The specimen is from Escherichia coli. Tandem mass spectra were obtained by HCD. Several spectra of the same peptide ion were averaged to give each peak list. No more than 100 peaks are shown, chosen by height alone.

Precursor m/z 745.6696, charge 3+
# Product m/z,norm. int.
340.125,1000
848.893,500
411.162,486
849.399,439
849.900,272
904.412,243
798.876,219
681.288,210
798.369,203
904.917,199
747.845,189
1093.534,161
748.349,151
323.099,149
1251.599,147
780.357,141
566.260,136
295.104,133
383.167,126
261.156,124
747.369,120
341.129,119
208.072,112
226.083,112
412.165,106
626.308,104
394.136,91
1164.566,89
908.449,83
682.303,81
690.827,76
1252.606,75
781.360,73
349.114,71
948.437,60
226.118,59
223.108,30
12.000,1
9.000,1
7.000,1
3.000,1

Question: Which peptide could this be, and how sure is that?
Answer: E[Glu->pyro-Glu]NNAQTTNESAGQKVDSSMNK 99%

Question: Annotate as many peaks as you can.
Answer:
m/z 340.125: b3+
m/z 848.893: y16++
m/z 411.162: b4+
m/z 849.399: y16++ isotope
m/z 849.900: y16++ 2nd isotope
m/z 904.412: y17-NH3++
m/z 798.876: y15++ isotope
m/z 681.288: y6+
m/z 798.369: y15++
m/z 904.917: y17-NH3++ isotope
m/z 747.845: y14++
m/z 1093.534: y10+
m/z 748.349: y14++ isotope
m/z 323.099: b3-NH3+
m/z 1251.599: y12+
m/z 780.357: y7+
m/z 566.260: y5+
m/z 383.167: a4+
m/z 261.156: y2+
m/z 341.129: b3+ isotope
m/z 208.072: b2-H2O+
m/z 226.083: b2+
m/z 412.165: b4+ isotope
m/z 626.308: y12++
m/z 394.136: b4-NH3+
m/z 1164.566: y11+
m/z 908.449: y8+
m/z 682.303: y6+ isotope
m/z 690.827: y13++
m/z 1252.606: y12+ isotope
m/z 781.360: y7+ isotope
m/z 948.437: y18++

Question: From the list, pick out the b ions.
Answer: b2, b3 and b4.